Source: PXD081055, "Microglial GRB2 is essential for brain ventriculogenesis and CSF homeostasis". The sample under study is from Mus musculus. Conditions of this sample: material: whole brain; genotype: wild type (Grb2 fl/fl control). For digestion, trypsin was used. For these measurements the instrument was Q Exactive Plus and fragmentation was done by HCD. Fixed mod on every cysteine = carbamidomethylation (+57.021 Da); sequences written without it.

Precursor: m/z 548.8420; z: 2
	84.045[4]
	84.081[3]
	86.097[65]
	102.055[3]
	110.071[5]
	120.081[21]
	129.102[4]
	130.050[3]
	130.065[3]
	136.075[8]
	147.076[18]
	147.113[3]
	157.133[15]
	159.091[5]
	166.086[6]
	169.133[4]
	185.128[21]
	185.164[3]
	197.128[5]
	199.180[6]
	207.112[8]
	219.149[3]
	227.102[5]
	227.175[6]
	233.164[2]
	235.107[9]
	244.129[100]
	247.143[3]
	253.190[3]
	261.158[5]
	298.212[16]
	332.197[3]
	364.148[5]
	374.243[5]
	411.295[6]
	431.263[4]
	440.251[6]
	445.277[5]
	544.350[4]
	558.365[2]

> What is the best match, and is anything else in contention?
DKVPLLAVNK (confident, 98%)

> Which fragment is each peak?
84.081 [Imm-K-NH3] | 86.097 [Imm-L/I] | 129.102 [y1-H2O] | 147.113 [y1] | 157.133 [internal LA-CO] | 169.133 [internal VP-CO] | 185.128 [internal LA] | 197.128 [internal VP] | 199.180 [internal LL-CO] | 227.102 [b2-NH3] | 227.175 [internal LL] | 244.129 [b2] | 261.158 [y2] | 298.212 [internal LLA] | 431.263 [y4] | 440.251 [b4] | 544.350 [y5]

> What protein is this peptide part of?
ATP-binding cassette sub-family A member 17 (Abca17, E9PX95), residues 1377 to 1386.

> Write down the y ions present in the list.
y1, y2, y4 and y5.

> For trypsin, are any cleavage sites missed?
The enzyme failed to cut after K2, giving a count of 1.